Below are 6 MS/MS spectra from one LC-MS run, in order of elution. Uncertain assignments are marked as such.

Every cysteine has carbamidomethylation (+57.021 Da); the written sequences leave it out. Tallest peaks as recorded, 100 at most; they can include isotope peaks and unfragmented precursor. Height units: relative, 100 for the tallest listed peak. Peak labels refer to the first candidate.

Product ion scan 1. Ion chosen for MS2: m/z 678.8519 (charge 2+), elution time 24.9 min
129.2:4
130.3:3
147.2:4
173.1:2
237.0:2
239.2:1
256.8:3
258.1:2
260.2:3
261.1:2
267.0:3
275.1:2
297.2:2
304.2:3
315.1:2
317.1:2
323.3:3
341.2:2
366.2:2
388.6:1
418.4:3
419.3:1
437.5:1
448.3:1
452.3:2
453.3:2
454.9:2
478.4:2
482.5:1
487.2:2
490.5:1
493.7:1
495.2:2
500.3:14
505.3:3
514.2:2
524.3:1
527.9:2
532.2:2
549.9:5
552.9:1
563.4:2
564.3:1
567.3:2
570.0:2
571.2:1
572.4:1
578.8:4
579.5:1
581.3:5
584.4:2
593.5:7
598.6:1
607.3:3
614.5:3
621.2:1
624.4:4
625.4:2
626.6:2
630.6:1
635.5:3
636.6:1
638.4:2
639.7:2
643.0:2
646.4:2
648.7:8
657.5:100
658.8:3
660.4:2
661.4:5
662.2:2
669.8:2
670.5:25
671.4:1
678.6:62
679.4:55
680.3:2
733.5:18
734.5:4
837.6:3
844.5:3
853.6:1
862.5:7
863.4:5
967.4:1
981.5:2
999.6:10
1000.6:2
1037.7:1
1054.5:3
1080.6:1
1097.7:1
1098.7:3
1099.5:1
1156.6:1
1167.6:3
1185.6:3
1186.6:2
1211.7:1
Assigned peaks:
y7	733.5
y9^2+	500.3
y9	999.6
y11^2+	593.5
y8	862.5
y8 M+1	863.4
y1-H2O	129.2
y7 M+1	734.5
y1	147.2
b5	624.4
b5-NH3	607.3
y10	1098.7
y8-H2O	844.5
y11-H2O	1167.6
y4	418.4
y5	505.3
y11	1185.6
y2	260.2
b4	495.2
y9 M+1	1000.6
y11 M+1	1186.6
b5 M+1	625.4
y10 M+1	1099.5
Possible identities: {"K[Carbamyl]SVHEPMSTGLK": 0.75, "[Carbamyl]-KSVHEPMSTGLK": 0.10}
Too few site-determining ions to place the modification firmly.
Organism: Methylorubrum extorquens
Precursor neutral mass: 1355.689 Da

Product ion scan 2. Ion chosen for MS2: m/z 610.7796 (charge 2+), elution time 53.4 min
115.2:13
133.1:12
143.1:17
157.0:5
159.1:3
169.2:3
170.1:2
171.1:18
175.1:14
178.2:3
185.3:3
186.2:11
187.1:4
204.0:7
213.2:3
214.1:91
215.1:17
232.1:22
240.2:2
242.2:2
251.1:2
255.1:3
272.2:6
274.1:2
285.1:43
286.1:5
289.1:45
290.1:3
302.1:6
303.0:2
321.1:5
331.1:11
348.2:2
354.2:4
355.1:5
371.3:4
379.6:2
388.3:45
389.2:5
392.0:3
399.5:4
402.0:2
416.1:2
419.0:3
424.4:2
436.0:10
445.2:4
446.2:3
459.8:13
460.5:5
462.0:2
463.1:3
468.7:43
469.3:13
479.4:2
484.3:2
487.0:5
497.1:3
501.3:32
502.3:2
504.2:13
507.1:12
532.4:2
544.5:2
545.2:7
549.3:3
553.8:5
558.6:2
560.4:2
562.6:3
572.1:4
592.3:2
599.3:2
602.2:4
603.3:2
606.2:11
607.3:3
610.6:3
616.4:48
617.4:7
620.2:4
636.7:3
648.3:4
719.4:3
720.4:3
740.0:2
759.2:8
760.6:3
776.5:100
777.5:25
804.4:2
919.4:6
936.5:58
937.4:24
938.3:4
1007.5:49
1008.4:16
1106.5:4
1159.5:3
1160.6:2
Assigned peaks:
y6	776.5
b2	214.1
y7	936.5
y8	1007.5
y5	616.4
y3	388.3
y2	289.1
y7^2+	468.7
b3	285.1
y4	501.3
y6 M+1	777.5
y7 M+1	937.4
y8 M+1	1008.4
y1	175.1
b1	115.2
y7-H2O^2+	459.8
y8^2+	504.2
a2	186.2
y5 M+1	617.4
y2-NH3	272.2
y7-NH3	919.4
y3 M+1	389.2
y9^2+	553.8
b4	445.2
y3-NH3	371.3
y9	1106.5
b6	720.4
y4 M+1	502.3
y4-NH3	484.3
Possible identities: {"[Carbamyl]-AVACCDLVNR": 0.90}
Mods: carbamylation on the N-terminus
Theoretical neutral mass: 1219.5438 Da
Backbone bonds with an ion: 9 of 9
Precursor neutral mass: 1219.545 Da

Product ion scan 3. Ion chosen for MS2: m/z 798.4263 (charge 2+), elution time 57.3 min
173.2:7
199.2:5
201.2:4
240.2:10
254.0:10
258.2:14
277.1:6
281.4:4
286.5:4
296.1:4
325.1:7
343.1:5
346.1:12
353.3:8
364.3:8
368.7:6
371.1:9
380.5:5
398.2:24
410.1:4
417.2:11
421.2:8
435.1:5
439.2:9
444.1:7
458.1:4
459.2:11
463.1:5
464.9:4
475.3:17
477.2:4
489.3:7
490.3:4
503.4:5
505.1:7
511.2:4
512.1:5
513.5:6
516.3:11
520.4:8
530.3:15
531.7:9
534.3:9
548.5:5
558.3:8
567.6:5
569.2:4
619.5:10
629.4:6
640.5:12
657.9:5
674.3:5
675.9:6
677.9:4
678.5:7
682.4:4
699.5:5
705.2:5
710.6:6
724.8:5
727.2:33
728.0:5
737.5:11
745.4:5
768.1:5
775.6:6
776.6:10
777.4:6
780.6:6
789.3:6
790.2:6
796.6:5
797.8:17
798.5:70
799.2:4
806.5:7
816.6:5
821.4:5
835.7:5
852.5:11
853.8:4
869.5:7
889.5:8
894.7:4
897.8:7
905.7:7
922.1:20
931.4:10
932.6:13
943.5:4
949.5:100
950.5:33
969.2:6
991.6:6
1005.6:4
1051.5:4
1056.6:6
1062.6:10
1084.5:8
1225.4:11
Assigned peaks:
y10	949.5
y10 M+1	950.5
y4	398.2
y10^2+	475.3
b3	258.2
y10-NH3	932.6
y9	852.5
y8	737.5
b5-H2O	516.3
a6	619.5
y11	1062.6
b3-H2O	240.2
b5	534.3
b4-H2O	353.3
b6-H2O	629.4
y6-H2O	548.5
Possible identities: {"VASIYLPN[Deamidated]GNPAPGPK": 0.80, "VASIYLPNGN[Deamidated]PAPGPK": 0.05}
Too few site-determining ions to place the modification firmly.
Precursor neutral mass: 1594.838 Da

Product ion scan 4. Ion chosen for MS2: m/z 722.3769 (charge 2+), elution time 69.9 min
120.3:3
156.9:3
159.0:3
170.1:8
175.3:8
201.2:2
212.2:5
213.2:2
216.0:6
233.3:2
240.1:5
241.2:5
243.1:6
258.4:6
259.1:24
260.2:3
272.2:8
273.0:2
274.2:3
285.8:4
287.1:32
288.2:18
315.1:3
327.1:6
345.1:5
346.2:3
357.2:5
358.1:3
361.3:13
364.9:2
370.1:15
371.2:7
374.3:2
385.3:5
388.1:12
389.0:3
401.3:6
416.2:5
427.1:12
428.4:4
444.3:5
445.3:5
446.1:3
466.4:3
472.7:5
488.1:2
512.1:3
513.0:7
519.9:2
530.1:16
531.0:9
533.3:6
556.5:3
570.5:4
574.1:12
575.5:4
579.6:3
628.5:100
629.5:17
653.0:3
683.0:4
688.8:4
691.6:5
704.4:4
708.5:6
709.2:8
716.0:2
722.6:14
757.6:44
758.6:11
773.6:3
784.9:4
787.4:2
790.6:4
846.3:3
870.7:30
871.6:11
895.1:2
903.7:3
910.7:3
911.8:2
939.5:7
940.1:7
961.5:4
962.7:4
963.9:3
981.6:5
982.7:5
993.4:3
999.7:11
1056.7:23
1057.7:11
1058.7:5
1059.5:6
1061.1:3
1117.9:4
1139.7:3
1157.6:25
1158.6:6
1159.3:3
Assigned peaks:
y6	628.5
y7	757.6
b3	287.1
y8	870.7
y11	1157.6
a3	259.1
y10	1056.7
y6 M+1	629.5
b4-H2O	370.1
y3	361.3
b4	388.1
b6	574.1
y8-H2O^2+ or b5-H2O	427.1
y7 M+1	758.6
y8 M+1	871.6
y10 M+1	1057.7
y9	999.7
b2-H2O	170.1
y11 M+1	1158.6
y9-H2O	981.6
y2	274.2
b4 M+1	389.0
y11-H2O	1139.7
Possible identities: {"[Carbamyl]-SGVTGEIEPGLSVR": 0.90}
Mods: carbamylation on the N-terminus
Theoretical neutral mass: 1442.7365 Da
Backbone bonds with an ion: 8 of 13
Precursor neutral mass: 1442.739 Da

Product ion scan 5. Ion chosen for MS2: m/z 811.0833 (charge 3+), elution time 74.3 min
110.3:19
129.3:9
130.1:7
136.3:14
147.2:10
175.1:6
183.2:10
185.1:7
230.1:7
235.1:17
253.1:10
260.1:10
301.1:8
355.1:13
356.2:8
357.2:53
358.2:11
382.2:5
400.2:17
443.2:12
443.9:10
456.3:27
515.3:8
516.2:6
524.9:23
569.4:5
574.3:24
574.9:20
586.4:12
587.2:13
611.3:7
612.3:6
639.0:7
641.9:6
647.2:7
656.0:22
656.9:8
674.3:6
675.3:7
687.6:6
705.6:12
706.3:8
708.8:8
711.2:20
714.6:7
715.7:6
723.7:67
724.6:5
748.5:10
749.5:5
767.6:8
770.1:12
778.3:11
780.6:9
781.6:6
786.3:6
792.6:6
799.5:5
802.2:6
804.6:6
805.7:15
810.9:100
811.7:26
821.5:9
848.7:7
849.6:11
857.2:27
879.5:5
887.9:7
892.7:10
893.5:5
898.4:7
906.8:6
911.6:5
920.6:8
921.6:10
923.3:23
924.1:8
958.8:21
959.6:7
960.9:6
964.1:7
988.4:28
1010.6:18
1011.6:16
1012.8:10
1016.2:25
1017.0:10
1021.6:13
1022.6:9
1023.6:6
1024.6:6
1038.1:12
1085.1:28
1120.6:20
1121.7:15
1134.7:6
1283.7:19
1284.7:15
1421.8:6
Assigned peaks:
y19^3+	723.7
y3	357.2
b17^2+	988.4
y4	456.3
y18^2+	1016.2
b10^2+	574.3
y16^2+	923.3
b11^2+	656.0
y17^2+	958.8
y10	1120.6
y11	1283.7
b9	1010.6
a2	235.1
b3	400.2
y10 M+1	1121.7
y11 M+1	1284.7
b14^2+	805.7
y9	1021.6
b5	586.4
b12^2+	705.6
b13^2+	770.1
y3 M+1	358.2
y1	147.2
y2	260.1
b16-H2O^2+	921.6
y7	821.5
y9 M+1	1022.6
y13^2+	767.6
b4	515.3
b3-H2O	382.2
Possible identities: {"VYHDAPTILHYVEASYDVPLK as its M+1 isotope": 0.99}
Mods: none
Theoretical neutral mass: 2429.2267 Da
Backbone bonds with an ion: 15 of 20
Organism: Methylorubrum extorquens
Precursor neutral mass: 2430.228 Da (M+1 peak)

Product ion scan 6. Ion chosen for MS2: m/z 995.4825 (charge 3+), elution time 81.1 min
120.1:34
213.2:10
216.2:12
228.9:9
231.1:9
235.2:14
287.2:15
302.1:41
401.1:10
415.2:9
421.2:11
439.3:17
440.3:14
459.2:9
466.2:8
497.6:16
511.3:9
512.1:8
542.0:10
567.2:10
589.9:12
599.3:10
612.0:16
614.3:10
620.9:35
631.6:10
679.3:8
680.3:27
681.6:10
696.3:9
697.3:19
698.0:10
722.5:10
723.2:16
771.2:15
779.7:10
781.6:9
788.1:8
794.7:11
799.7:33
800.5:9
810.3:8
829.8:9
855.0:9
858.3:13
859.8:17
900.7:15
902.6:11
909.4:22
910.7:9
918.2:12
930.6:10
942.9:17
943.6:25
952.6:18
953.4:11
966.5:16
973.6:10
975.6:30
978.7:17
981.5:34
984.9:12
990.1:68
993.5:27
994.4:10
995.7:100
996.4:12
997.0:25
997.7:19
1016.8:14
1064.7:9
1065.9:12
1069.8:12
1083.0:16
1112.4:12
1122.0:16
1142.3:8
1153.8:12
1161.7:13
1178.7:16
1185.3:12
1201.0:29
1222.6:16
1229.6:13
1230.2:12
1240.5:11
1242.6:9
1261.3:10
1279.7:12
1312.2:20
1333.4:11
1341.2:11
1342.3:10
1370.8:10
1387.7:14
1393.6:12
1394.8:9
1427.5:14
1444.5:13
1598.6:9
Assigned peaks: no assignments
Possible identities: not identified
Precursor neutral mass: 2983.426 Da

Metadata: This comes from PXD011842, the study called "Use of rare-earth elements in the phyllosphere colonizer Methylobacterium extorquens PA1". Species of origin: Methylorubrum extorquens PA1. Experimental condition: strain: PA1; material: bacterial cells. Proteolytic enzyme: trypsin. Fragmentation by HCD; spectra measured on Orbitrap Fusion. The fragment scans are low resolution (about ±0.5 m/z).